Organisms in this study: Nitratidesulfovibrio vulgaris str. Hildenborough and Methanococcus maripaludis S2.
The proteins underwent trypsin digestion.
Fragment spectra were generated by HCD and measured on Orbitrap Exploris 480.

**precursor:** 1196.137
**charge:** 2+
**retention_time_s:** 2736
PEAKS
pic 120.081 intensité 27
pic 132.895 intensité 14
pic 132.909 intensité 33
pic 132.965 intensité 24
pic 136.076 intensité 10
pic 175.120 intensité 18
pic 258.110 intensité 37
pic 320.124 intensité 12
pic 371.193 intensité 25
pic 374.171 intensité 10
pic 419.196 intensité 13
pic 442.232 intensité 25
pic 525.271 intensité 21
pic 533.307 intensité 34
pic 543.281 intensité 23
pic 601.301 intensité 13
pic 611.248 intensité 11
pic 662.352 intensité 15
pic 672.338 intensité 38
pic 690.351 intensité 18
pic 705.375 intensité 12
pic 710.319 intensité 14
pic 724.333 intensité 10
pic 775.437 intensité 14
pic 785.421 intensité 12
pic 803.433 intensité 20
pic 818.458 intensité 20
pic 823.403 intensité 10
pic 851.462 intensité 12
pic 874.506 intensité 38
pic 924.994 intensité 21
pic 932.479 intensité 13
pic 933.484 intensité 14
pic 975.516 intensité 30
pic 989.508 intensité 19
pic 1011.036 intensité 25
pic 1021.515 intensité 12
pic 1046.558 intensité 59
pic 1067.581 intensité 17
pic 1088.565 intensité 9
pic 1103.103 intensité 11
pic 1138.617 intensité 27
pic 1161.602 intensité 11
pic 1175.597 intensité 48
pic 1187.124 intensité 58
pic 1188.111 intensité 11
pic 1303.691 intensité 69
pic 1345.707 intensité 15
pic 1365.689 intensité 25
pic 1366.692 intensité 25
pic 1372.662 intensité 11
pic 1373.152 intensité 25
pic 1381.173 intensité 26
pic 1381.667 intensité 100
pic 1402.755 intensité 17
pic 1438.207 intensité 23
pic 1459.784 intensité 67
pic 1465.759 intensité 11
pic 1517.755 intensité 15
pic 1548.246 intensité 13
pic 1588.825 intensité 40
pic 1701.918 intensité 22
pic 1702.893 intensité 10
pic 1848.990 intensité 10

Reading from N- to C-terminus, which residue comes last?
Residue: arginine (R).

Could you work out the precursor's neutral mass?
2390.259 Da, i.e. (m/z − 1.00728) × 2.

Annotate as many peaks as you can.
y(1) 175.120, y(5) 533.307, y(6) 662.352, y(7) 775.437, y(8) 874.506, y(10) 1046.558, y(11) 1175.597, y(12) 1303.691, y(13) 1402.755, y(14) 1459.784, y(15) 1588.825, y(16) 1701.918, y(16)^2 851.462, y(17) 1848.990, y(17)^2 924.994, y(18)^2 975.516, y(19)^2 1011.036, y(20)^2 1067.581, y(21)^2 1103.103, y(22)^2 1138.617, b(3) 258.110, b(4) 371.193, b(5) 442.232, b(6) 543.281, b(7) 690.351, b(8) 803.433, b(9) 932.479, b(10) 989.508, b(11) 1088.565, b(13) 1345.707, b(15) 1517.755, b(6)-H2O 525.271, b(7)-H2O 672.338, b(8)-H2O 785.421, prec-H2O^2 1187.124, immonium F 120.081

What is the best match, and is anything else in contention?
DAALATFLEGVKEGDVLEGTVTR (secure, 99%)
Probably mixed in: VGFDAGYLPFEMTDKNGNYVGFDIDIAKEMAR/3 at m/z 1195.25, with b(4) 419.196, y(6) 705.375, b(7) 710.319, y(7) 818.458, b(8) 823.403, y(8) 933.484, y(10) 1161.602, y(12) 1365.689